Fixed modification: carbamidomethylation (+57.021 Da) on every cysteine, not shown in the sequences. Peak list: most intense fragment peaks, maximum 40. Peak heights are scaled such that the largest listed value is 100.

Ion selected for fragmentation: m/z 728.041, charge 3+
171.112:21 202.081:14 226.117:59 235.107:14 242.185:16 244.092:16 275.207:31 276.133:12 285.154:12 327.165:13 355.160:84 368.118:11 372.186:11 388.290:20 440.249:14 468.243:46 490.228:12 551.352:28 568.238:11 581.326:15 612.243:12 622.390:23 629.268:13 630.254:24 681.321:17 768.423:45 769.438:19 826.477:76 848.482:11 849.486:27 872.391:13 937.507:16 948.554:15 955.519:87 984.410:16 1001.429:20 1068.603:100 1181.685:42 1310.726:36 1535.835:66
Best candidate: IGNSGSMPQEIIEGFAYLKK
Reliability: almost certain
Formula: C98H156N24O30S | Monoisotopic mass: 2181.1140 Da | Bonds covered: 13 of 19 | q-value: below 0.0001 | Source protein: Fumarate hydratase class II (fumC, A5FAJ1) | Position in protein: 34-53 | Organism: Flavobacterium johnsoniae | Precursor neutral mass: 2181.101 Da | Order not fixed by the main ion series: I1-G2, G5-M7, P8-Q9, G14-F15
Peak identities:
171.112 21 b2
202.081 14 internal-NS
226.117 59 internal-PQ
235.107 14 internal-AY
242.185 16 internal-LK
244.092 16 none
275.207 31 y2
276.133 12 internal-GFA
285.154 12 b3
327.165 13 none
355.160 84 b4-NH3
368.118 11 none
372.186 11 b4
388.290 20 y3
440.249 14 none
468.243 46 internal-PQEI
490.228 12 none
551.352 28 y4
568.238 11 none
581.326 15 internal-PQEII
612.243 12 none
622.390 23 y5
629.268 13 b7-H2O
630.254 24 b7-NH3
681.321 17 none
768.423 45 y13^2
769.438 19 none
826.477 76 y7
848.482 11 none
849.486 27 none
872.391 13 b9
937.507 16 y8-H2O
948.554 15 none
955.519 87 y8
984.410 16 b10-NH3
1001.429 20 b10
1068.603 100 y9
1181.685 42 y10
1310.726 36 y11
1535.835 66 y13

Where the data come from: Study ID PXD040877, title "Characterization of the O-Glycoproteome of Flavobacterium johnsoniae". Sampled organism(s): Flavobacterium johnsoniae UW101. Conditions of this sample: strain: UW101; material: soluble fraction; extract: SDS-PAGE gel bands, trypsin digest. The enzyme used for digestion was trypsin. The spectra were recorded on Orbitrap Fusion Lumos.